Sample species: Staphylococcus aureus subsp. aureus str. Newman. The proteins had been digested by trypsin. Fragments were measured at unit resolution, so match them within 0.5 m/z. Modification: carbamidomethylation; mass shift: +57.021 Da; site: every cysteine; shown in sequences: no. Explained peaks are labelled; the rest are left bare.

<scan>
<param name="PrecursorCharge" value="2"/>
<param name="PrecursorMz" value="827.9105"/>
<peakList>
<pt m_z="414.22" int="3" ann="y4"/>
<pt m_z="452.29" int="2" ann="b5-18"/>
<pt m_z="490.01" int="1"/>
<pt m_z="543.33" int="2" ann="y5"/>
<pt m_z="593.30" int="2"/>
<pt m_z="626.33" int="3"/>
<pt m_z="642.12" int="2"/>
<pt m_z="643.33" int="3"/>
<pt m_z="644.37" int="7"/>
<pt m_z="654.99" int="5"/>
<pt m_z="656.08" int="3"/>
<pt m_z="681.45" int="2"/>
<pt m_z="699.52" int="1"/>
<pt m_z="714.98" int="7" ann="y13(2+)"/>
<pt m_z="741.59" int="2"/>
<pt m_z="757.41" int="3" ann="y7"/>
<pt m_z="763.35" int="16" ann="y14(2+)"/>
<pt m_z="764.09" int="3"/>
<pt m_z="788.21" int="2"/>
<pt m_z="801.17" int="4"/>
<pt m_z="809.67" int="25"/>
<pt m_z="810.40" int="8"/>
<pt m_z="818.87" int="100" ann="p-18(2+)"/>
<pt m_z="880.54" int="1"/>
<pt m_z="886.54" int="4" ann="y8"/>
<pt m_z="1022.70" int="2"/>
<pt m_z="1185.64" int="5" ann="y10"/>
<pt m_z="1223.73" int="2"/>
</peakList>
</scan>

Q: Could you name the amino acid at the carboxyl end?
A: Lysine, written K.

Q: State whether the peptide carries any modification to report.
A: Yes, the peptide has a heavy SILAC label on K7 and a heavy SILAC label on K15.

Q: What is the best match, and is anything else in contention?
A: EPGGEYK[Label:13C(6)15N(2)]ETIETGTK[Label:13C(6)15N(2)] - 99%

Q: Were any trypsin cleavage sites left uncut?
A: None.